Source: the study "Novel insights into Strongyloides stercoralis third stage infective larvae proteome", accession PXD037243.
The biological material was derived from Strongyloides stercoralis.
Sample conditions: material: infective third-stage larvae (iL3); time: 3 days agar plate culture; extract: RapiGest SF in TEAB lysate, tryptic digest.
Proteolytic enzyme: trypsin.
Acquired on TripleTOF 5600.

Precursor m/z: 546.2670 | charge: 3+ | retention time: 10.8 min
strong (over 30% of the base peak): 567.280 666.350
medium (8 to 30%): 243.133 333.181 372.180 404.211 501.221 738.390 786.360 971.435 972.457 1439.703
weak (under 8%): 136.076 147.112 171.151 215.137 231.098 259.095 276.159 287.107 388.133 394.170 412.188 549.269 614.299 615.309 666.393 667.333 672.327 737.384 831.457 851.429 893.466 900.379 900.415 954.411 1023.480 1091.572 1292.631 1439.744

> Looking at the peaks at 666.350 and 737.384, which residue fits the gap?
The gap is 71.034, which matches alanine (A), residue mass 71.037.

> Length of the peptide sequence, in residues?
15 amino acid residues.

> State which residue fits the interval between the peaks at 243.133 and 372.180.
They sit 129.047 apart, and that matches glutamate (E) (residue mass 129.043).

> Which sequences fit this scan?
IEEELGDNAVYAGEK
Posterior probability: 99%

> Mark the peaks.
imm Y = 136.08, y1 = 147.11, a2 = 215.14, internal EE-CO = 231.10, b2 = 243.13, internal EE = 259.10, y2 = 276.16, y3 = 333.18, b3 = 372.18, internal EEE = 388.13, y4 = 404.21, b4 = 501.22, y5-H2O = 549.27, y5 = 567.28, b5 = 614.30, y6 = 666.35, y7 = 737.38, b7 = 786.36, y8 = 851.43, b8 = 900.38, b9-NH3 = 954.41, b9 = 971.44, y10 = 1023.48